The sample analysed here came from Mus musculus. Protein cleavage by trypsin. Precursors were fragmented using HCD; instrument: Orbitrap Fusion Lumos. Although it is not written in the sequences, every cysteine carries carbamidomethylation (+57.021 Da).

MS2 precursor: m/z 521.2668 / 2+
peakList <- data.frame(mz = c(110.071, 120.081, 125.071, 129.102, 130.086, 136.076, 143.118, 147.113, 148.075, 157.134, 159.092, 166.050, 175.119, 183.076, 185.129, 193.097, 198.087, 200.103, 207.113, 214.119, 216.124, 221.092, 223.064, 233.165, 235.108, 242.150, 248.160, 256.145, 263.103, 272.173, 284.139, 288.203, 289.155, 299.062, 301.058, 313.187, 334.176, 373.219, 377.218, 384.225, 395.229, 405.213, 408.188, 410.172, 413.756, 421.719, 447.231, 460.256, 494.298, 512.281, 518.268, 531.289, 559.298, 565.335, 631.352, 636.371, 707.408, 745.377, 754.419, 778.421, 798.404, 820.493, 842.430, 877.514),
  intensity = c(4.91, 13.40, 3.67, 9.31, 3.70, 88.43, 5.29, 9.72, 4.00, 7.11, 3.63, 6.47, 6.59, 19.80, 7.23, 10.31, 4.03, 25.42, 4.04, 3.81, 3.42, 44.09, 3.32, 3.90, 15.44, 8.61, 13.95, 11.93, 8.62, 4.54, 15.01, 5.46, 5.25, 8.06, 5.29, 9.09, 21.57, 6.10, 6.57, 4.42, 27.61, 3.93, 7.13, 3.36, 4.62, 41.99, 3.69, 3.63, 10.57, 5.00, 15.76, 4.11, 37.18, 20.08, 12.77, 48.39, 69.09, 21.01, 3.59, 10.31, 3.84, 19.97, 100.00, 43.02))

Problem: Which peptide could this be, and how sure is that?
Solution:
- AQPWWTPR (confidence 0.99)

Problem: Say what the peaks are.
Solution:
159.092: immonium W
175.119: y1
183.076: b2-NH3
200.103: b2
272.173: y2
373.219: y3
421.719: y6²⁺
559.298: y4
745.377: y5
842.430: y6

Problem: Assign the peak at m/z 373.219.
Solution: The signal at m/z 373.219 is annotated y3: the last 3 residues (TPR), charge 1+.

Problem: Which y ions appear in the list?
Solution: y1, y2, y3, y4, y5 and y6.

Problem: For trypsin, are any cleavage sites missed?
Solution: Zero missed sites.

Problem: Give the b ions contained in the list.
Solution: b2.